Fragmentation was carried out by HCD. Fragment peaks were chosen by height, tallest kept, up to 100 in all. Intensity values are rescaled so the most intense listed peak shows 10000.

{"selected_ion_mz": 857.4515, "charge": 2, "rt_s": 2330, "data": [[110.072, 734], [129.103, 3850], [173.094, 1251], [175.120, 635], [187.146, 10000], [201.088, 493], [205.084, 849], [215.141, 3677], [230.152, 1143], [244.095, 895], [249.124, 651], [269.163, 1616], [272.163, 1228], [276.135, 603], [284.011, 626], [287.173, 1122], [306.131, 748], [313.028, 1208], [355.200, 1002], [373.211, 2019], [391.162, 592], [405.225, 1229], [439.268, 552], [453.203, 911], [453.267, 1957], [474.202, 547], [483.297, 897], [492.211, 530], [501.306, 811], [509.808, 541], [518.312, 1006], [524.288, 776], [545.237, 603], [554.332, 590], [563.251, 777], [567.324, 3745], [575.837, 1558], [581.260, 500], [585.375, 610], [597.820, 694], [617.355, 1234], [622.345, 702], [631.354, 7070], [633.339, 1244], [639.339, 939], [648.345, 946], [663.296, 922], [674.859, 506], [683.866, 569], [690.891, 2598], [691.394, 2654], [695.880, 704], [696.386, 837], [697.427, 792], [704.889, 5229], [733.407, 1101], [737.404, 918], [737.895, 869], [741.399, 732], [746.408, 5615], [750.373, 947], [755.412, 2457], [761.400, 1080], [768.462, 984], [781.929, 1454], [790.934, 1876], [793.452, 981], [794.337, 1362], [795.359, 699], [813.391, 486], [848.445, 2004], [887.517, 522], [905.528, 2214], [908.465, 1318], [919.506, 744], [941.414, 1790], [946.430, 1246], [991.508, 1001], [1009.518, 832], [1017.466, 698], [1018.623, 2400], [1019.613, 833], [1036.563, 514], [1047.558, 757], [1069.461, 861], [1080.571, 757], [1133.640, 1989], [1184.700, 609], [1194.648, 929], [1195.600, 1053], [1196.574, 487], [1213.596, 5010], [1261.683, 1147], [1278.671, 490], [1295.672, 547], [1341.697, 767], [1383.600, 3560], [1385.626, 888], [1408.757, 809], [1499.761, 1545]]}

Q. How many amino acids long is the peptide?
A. The peptide is 16 residues long.

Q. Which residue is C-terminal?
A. Aspartate, i.e. D.

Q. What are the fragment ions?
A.
mz,ion
187.146,a2
631.354,b12++
746.408,b14-H2O++
704.889,b13++
1213.596,y11
567.324,b11++
215.141,b2
755.412,b14++
1018.623,b10
905.528,b9
373.211,b4
848.445,precursor-H2O++
1133.640,b11
453.267,b9++
790.934,b15++
269.163,GTK-H2O internal
1499.761,y14
781.929,b15-H2O++
173.094,TA internal
946.430,y8
633.339,PVAHID internal
405.225,PVAH internal
272.163,b3
230.152,TK internal
287.173,GTK internal
518.312,PVAHI internal
355.200,b4-H2O
768.462,b8
453.203,y4
483.297,b5-H2O
244.095,DQ internal
205.084,y2
696.386,b13-H2O++ isotope
501.306,b5
1408.757,b13
697.427,b7
563.251,y5-H2O
1341.697,y12
306.131,y3
110.072,imm(H)
695.880,b13-H2O++
622.345,b12-H2O++
1017.466,y9
249.124,FT internal
276.135,QF internal
391.162,DQF internal
509.808,b10++
492.211,DQFT internal
887.517,b9-H2O
581.260,y5
1196.574,y11-NH3

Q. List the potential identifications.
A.
1. TIGTKPVAHIDQFTAD [very strong]

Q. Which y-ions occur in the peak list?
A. y2, y3, y4, y5, y8, y9, y11, y12 and y14.